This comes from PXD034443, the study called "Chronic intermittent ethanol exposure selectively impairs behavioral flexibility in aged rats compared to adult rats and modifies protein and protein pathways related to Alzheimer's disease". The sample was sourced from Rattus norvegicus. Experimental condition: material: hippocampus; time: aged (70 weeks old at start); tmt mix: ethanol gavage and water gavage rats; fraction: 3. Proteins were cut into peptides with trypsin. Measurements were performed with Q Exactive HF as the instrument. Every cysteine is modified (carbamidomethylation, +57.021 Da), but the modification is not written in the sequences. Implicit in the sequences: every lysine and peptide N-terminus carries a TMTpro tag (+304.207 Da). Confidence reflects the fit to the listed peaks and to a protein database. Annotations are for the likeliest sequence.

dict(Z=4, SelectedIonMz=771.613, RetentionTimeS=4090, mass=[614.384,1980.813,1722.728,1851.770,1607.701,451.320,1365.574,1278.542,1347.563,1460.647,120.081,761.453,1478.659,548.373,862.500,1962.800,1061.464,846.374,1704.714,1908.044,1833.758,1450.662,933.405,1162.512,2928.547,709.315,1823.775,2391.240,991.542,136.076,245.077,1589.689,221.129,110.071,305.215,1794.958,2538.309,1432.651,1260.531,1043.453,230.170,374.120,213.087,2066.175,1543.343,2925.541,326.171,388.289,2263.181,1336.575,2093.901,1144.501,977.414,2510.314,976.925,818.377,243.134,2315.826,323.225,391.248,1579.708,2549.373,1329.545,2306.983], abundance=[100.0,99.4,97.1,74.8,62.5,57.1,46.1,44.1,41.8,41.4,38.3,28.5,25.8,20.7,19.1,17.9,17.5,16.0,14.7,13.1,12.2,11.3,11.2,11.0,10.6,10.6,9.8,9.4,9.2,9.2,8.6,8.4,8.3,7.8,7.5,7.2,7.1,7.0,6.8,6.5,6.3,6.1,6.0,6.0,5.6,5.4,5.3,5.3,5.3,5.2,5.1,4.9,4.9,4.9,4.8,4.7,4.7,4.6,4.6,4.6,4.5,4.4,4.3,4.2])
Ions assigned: {"y1": 451.320, "y2": 614.384, "y3": 761.453, "y4": 862.500, "y5": 991.542, "b3": 709.315, "b4": 846.374, "b5": 933.405, "b6": 1061.464, "b7": 1162.512, "b6-H2O": 1043.453, "b7-H2O": 1144.501, "b14-NH3": 1962.800, "a4": 818.377, "internal-LE": 243.134, "internal-ED": 245.077, "internal-EDE": 374.120, "immonium H": 110.071, "immonium F": 120.081, "immonium Y": 136.076, "cleaved tag": 305.215}
Peptide call: ECDHSQTDSLEDEEIETFYK
Confidence: almost certain
Next best: nothing close
PTMs: only the fixed ones | Chemical formula: C119[13C]14H201N27[15N]4O50S | Calculated mass: 3082.4210 Da | Protein match: 1-phosphatidylinositol 4,5-bisphosphate phosphodiesterase delta-1 (Plcd1, P10688) | Location: 187-206 | Precursor neutral mass: 3082.423 Da | Residues whose order the peaks leave open: E1-D3, D8-I15